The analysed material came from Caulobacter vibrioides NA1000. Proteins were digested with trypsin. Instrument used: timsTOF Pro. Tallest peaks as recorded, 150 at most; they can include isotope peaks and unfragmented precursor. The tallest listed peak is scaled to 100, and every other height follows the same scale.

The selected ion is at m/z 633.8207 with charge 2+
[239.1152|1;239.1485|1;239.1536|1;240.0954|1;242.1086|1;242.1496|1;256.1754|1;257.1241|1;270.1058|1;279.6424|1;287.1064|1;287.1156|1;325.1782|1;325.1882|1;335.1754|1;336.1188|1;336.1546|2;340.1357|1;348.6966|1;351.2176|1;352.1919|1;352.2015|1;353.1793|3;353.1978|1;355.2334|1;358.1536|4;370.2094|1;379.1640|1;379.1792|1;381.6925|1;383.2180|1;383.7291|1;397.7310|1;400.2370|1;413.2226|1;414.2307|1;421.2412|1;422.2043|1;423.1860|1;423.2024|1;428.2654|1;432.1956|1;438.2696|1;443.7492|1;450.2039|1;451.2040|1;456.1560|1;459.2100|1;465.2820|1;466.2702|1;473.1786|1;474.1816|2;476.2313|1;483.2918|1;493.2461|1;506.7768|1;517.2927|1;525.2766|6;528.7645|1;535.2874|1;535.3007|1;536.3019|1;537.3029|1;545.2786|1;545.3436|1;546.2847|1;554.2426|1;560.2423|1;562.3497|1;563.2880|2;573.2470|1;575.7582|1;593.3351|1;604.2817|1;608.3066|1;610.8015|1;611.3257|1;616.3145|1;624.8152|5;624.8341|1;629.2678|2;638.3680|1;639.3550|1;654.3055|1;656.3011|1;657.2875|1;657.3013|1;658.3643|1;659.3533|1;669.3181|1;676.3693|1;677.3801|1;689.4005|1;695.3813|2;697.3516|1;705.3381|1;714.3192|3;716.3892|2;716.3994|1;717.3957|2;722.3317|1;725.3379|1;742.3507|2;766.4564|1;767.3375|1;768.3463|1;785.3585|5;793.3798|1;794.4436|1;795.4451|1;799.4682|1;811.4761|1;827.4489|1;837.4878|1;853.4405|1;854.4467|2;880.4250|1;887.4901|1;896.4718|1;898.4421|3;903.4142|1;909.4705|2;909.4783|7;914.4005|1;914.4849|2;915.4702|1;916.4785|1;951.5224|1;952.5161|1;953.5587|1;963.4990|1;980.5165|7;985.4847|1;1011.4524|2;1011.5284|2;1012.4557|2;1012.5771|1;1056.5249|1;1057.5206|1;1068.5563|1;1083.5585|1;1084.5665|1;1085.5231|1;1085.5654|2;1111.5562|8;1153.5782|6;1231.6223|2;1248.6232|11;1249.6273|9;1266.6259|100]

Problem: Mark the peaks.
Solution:
- y2 +MH, 287.1156
- y3 +A, 358.1536
- y4 +D, 473.1786
- y6 +GV, 629.2678
- y7 +L, 742.3507
- y9 +GD, 914.4005
- y10 +P, 1011.4524
- b2 +VR, 256.1754
- b5 +PGD, 525.2766
- b6 +L, 638.3680
- b7 +G, 695.3813
- b8 +V, 794.4436
- b8++, 397.7310
- b9 +D, 909.4783
- b10 +A, 980.5165
- b11 +M, 1111.5562
- y5-H2O, 554.2426
- y11-NH3++, 575.7582
- b2-NH3, 239.1536
- b7-H2O, 677.3801
- b10-NH3, 963.4990
- a8, 766.4564
- a10, 952.5161
- a11, 1083.5585
- parent-H2O++, 624.8152
- parent, 1266.6259
- int(PGD), 270.1058
- b8 13C, 795.4451
- y10 13C, 1012.4557
- a11 13C, 1084.5665

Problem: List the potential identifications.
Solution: VRPGDLGVDAMH, fairly high, 90%

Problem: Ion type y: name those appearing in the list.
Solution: y2, y3, y4, y6, y7, y9 and y10.

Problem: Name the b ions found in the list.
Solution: b2, b5, b6, b7, b8, b9, b10 and b11.